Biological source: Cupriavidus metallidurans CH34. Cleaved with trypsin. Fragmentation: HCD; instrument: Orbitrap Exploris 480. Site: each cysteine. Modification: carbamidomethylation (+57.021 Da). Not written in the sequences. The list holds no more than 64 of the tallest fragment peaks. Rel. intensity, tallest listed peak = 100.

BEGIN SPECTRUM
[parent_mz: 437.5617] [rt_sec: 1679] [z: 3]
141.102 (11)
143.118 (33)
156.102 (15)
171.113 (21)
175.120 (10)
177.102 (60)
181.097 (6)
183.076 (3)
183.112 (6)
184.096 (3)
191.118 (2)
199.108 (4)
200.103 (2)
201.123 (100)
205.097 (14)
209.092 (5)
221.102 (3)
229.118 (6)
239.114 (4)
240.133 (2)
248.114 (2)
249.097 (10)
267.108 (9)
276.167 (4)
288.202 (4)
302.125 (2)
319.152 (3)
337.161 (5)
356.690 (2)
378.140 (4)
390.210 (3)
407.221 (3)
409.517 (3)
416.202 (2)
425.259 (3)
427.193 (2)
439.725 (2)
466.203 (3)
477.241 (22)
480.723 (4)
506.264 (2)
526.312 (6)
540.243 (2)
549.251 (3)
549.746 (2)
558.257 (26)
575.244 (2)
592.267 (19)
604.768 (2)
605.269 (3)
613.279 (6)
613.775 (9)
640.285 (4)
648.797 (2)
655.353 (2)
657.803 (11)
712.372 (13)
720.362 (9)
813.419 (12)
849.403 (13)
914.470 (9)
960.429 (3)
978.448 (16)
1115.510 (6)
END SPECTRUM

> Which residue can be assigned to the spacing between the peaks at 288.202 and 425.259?
Taking the difference yields 137.057, in agreement with histidine (H), residue mass 137.059.

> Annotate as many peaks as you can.
y1 = 175.120; y2 = 288.202; y3 = 425.259; y4 = 526.312; y5 = 655.353; y6 = 712.372; y6²⁺ = 356.690; y7 = 813.419; y7²⁺ = 407.221; y8 = 914.470; y9²⁺ = 506.264; b2 = 171.113; a2 = 143.118

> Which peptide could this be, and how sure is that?
* AVEPTTGETHLR - near certain, 99%

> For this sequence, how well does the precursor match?
The theoretical m/z is 437.5615, which gives an error of +0.5 ppm.